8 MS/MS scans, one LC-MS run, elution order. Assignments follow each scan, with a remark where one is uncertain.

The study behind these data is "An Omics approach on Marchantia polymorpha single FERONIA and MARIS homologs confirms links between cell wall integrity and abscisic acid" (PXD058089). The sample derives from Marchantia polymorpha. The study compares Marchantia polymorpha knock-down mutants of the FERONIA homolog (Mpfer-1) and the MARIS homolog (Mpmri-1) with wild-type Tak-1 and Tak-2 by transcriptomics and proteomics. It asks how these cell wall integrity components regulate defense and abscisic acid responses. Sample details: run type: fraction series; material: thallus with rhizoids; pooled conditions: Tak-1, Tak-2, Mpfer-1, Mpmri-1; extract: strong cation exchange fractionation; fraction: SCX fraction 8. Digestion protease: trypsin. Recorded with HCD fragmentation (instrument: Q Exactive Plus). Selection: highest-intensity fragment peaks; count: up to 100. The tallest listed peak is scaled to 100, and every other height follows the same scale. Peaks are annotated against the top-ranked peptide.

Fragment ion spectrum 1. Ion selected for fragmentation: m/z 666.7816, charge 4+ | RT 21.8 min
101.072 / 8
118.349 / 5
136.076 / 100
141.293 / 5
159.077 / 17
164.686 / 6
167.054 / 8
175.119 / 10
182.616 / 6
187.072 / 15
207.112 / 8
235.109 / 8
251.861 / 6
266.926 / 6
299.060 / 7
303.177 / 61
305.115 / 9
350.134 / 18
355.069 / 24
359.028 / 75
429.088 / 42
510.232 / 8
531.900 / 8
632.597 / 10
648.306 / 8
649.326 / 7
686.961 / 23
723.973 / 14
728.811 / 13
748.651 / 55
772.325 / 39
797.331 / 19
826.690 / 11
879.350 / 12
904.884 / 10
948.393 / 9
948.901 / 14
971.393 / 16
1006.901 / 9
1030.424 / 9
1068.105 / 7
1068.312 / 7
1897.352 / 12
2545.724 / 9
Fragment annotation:
- 101.072: immonium Q
- 136.076: immonium Y
- 159.077: a2
- 175.119: y1
- 187.072: b2
- 207.112: int. AY-28
- 235.109: int. AY
- 303.177: y2
- 350.134: b3
- 510.232: y9(2+)
- 531.900: y15(3+)
- 632.597: y18(3+)
- 686.961: y19(3+)
- 728.811: y14(2+)
- 748.651: y21(3+)
- 772.325: y22(3+)
- 797.331: y15(2+)
- 826.690: y23(3+)
- 904.884: y17(2+)
- 948.393: y18(2+)
- 948.901: y18(2+)+i
Sequence: DAYAGQYSSQHGGHGEDRGSEGDQR, probability 90%
Monoisotopic mass: 2663.0981 Da | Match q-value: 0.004

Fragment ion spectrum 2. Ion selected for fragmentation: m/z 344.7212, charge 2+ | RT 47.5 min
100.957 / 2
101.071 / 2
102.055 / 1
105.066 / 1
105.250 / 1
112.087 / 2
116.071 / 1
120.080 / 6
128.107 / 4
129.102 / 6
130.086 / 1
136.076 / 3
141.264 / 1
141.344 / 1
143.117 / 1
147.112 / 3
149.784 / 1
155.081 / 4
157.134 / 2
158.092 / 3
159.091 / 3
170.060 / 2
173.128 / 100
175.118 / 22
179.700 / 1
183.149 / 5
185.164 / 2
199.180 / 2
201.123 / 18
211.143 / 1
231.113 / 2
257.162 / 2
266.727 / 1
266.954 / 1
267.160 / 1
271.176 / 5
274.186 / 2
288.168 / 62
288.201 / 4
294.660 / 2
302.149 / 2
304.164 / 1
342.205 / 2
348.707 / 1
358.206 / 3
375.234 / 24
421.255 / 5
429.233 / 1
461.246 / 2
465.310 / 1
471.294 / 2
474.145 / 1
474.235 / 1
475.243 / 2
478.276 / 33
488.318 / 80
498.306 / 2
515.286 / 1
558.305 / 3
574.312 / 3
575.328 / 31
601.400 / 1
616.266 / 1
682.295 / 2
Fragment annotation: no assignments
Sequence: unassigned

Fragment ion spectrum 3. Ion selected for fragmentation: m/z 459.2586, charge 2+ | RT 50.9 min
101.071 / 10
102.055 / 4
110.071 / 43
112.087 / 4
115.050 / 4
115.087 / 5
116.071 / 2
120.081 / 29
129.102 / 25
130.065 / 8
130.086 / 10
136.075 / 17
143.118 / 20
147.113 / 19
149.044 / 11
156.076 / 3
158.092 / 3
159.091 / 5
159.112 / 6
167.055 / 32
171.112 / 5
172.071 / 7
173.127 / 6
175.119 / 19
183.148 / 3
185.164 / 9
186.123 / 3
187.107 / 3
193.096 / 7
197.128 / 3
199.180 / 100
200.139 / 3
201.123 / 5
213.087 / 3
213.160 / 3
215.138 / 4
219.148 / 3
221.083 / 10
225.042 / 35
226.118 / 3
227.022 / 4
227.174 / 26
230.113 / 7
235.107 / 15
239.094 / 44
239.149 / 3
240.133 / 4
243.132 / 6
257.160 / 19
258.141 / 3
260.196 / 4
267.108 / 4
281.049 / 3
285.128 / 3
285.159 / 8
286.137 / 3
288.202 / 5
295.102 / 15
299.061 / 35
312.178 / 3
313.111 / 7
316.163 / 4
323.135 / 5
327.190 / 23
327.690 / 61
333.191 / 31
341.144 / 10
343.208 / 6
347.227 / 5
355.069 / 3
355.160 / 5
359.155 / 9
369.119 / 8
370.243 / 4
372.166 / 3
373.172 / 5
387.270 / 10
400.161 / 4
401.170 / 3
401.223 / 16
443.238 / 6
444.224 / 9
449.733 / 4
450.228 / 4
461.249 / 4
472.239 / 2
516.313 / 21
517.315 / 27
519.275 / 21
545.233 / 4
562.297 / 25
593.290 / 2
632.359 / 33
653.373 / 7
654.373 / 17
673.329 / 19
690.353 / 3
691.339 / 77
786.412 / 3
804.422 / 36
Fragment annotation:
- 101.071: immonium Q
- 102.055: immonium E
- 129.102: y1-18
- 130.086: y1-17
- 147.113: y1
- 159.091: immonium W
- 199.180: a2
- 227.174: b2
- 316.163: y2-17
- 333.191: y2
- 341.144: int. ETQ-18
- 359.155: int. ETQ
- 443.238: y3-18
- 444.224: y3-17
- 461.249: y3
- 472.239: int. LETQ
- 545.233: int. ETQW
- 562.297: y4
- 673.329: y5-18
- 691.339: y5
- 786.412: y6-18
- 804.422: y6
Sequence: LLETQWK, probability 98%
Monoisotopic mass: 916.5018 Da | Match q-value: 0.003 | Organism: Marchantia polymorpha

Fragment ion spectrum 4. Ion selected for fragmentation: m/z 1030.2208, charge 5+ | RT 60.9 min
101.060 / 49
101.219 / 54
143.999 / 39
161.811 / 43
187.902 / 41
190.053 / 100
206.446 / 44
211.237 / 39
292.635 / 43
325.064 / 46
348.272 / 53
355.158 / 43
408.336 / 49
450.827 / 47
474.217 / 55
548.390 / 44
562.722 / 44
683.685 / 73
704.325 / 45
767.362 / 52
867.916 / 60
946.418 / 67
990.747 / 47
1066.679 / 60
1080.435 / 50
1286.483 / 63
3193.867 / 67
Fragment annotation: no assignments
Sequence: none found

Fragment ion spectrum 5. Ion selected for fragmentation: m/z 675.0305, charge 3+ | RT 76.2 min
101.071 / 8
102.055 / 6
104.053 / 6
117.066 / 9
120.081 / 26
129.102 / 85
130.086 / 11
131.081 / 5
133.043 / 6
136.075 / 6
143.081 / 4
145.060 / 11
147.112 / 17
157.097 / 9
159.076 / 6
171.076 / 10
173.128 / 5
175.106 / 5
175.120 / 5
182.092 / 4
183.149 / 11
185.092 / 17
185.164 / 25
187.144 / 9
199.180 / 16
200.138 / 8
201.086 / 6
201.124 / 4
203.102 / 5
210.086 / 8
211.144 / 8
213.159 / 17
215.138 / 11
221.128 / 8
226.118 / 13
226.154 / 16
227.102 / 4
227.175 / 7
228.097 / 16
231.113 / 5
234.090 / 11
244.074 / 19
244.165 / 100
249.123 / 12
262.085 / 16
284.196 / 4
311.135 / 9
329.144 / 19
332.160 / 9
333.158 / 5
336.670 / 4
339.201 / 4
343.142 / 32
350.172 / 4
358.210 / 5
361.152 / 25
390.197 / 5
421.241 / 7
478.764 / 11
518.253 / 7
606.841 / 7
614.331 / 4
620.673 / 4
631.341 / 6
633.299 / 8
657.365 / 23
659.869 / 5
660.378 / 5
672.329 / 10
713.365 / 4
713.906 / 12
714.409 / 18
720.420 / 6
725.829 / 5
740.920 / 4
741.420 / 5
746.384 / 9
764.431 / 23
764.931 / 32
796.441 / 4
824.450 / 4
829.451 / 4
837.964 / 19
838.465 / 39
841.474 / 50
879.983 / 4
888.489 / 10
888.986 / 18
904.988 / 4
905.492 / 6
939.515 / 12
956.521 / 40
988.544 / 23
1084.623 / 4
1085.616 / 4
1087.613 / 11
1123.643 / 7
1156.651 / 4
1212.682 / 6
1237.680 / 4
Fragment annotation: no assignments
Sequence: no confident match

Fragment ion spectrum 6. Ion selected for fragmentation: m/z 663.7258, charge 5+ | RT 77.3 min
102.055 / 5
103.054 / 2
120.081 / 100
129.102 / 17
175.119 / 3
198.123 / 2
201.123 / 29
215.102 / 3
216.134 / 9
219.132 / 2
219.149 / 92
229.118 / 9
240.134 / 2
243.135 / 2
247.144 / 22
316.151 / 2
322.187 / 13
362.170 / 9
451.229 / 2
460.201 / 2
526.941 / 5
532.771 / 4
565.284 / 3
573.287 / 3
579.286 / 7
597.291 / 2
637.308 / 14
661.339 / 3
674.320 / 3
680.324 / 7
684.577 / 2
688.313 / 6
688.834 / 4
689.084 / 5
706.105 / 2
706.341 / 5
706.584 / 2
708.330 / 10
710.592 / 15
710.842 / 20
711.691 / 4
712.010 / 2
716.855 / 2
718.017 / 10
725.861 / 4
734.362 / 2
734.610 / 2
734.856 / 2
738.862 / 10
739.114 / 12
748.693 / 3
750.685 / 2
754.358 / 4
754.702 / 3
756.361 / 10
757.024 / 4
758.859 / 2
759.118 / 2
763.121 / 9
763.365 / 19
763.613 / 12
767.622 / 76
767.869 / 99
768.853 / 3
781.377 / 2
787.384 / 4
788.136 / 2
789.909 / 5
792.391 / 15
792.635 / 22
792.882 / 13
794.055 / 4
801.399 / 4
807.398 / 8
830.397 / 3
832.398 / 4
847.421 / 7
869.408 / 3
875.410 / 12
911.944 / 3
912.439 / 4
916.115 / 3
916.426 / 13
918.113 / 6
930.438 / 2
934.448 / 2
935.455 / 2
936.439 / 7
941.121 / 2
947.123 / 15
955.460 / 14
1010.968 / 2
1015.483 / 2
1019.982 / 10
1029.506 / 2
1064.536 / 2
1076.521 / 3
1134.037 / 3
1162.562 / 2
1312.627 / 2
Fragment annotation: no assignments
Sequence: unidentified

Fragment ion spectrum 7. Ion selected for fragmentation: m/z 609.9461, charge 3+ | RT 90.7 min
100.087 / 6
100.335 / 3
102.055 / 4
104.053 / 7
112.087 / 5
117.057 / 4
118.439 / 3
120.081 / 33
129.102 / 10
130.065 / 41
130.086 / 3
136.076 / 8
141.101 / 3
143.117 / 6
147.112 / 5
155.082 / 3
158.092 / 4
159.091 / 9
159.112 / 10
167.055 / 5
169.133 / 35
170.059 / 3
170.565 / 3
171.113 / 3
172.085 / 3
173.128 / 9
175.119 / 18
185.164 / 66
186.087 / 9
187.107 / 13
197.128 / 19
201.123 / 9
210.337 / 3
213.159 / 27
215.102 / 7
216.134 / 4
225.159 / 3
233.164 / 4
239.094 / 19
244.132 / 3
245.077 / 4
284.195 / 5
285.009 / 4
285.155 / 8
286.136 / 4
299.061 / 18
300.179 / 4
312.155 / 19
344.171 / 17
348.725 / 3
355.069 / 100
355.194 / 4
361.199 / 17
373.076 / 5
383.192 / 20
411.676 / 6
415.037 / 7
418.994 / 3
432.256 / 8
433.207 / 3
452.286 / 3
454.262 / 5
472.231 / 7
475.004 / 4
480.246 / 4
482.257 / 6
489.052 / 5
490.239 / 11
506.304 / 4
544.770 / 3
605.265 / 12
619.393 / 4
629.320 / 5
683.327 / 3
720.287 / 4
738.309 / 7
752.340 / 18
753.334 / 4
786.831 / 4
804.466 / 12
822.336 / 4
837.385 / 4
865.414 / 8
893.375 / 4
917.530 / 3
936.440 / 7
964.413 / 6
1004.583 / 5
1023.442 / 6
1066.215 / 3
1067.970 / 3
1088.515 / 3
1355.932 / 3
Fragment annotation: no assignments
Sequence: no peptide assigned

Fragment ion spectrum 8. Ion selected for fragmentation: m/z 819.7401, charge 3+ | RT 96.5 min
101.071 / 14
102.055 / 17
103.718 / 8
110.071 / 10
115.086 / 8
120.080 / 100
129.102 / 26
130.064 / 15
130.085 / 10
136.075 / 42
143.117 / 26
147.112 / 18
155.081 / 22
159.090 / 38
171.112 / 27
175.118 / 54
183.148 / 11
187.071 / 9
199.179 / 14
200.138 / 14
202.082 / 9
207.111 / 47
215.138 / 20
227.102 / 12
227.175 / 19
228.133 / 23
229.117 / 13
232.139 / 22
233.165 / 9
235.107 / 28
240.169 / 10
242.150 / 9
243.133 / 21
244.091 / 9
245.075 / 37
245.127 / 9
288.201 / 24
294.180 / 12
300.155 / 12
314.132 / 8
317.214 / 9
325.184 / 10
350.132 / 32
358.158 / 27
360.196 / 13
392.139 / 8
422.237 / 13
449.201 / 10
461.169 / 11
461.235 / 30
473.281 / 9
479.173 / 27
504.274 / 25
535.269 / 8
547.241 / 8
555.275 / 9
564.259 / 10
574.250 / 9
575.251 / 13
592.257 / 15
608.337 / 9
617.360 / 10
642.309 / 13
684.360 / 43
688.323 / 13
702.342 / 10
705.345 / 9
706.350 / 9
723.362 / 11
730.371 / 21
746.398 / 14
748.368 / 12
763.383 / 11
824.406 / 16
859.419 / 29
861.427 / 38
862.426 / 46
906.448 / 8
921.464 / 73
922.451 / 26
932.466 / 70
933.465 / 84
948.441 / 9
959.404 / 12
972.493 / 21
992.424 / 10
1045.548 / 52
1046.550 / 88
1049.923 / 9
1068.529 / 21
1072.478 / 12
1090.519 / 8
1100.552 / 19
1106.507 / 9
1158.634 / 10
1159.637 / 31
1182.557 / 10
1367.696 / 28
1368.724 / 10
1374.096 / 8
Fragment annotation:
- 101.071: immonium Q
- 102.055: immonium E
- 120.080: immonium F
- 129.102: y1-18
- 130.085: y1-17
- 136.075: immonium Y
- 143.117: a2
- 147.112: y1
- 159.090: immonium W
- 171.112: b2
- 294.180: y2
- 314.132: int. SPE
- 422.237: y3
- 461.235: y8(2+)
- 504.274: y4-17
- 555.275: int. PETLN
- 608.337: y5
- 702.342: int. PETLNF
- 723.362: y6
- 748.368: b6
- 763.383: y13(2+)
- 824.406: y7
- 921.464: y8
- 1068.529: y9
Sequence: GLIDYWSPETLNFPTDSVQFK, probability 99%
Monoisotopic mass: 2456.1900 Da | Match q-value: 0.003 | Organism: Marchantia polymorpha
Likely interfering peptide: SFDELLADELSELR [z=2] - y1 175.118, b2 235.107, y2 288.201, b3 350.132, b4 479.173, b5 592.257, y5 617.360, b6 705.345, y6 746.398, y7 861.427, y8 932.466, y9 1045.548, y10 1158.634